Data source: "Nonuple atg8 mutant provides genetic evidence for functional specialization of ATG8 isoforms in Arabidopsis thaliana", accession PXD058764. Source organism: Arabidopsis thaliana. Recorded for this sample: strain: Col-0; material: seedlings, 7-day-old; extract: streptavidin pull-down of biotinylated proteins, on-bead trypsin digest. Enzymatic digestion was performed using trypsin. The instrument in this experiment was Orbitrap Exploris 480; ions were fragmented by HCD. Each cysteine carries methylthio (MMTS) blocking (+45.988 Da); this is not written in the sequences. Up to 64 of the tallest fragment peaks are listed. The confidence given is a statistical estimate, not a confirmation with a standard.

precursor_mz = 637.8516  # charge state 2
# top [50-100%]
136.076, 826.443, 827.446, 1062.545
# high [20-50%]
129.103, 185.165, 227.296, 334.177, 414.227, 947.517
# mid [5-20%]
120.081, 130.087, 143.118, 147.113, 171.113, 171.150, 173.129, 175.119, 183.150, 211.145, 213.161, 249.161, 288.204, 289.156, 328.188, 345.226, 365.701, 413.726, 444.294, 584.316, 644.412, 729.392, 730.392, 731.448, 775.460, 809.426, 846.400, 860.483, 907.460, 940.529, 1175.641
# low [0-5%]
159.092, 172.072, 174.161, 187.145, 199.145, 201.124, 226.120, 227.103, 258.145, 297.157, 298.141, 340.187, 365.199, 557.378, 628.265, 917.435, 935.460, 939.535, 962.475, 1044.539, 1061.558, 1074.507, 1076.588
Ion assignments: 175.119 = y1 +R; 288.204 = y2 +I; 345.226 = y3 +G; 444.294 = y4 +V; 557.378 = y5 +I; 644.412 = y6 +S; 731.448 = y7 +S; 860.483 = y8 +E; 947.517 = y9 +S; 1062.545 = y10 +D; 1175.641 = y11 +L; 213.161 = b2 +VL; 328.188 = b3 +D; 1044.539 = y10-H2O; 185.165 = a2
Peptide matches:
* VLDSESSIVGIR, 0.99
Modified residues: none
Elemental formula: C54H95N15O20
Theoretical neutral mass: 1273.6878 Da
Share of listed intensity explained: 28%
Bonds covered: 11 of 11
Observed mass: 1273.689 Da